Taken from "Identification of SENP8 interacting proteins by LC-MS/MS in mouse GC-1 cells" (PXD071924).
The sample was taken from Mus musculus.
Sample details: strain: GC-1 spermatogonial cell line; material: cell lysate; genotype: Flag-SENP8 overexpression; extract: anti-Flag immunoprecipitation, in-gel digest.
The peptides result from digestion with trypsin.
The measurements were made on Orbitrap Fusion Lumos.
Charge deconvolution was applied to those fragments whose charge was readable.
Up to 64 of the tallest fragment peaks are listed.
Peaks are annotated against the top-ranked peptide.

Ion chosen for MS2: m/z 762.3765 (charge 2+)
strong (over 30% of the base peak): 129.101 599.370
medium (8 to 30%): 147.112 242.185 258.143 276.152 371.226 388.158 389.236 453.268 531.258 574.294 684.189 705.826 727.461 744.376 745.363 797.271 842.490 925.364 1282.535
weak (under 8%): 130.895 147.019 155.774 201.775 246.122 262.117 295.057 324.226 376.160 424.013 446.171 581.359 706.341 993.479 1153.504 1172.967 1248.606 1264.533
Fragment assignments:
  147.112 y1 +K
  276.152 y2 +E
  389.236 y3 +L
  599.370 y5 +PL
  727.461 y6 +K
  842.490 y7 +D
  993.479 y8 +C[Trioxidation]
  1153.504 y9 +C[Carbamidomethyl]
  1282.535 y10 +E
  705.826 y11²⁺ +K
  242.185 b2 +LK
  371.226 b3 +E
  531.258 b4 +C[Carbamidomethyl]
  797.271 b6 +C[Trioxidation]D
  925.364 b7 +K
  129.101 y1-H2O
  258.143 y2-H2O
  581.359 y5-H2O
  1264.533 y10-H2O
  324.226 int. PLL
  453.268 int. PLLE
Plausible peptides:
1) LKEC[Carbamidomethyl]C[Trioxidation]DKPLLEK [highly likely]
Formula: C63H110N16O23S2 | Theoretical neutral mass: 1522.7371 Da | Intensity explained: 73% | Cleavages seen: 10 of 11 | Protein match: Albumin (ALB, P02769) | Protein positions: 298-309 | Species: Bos taurus | Order not fixed by the main ion series: P8-L9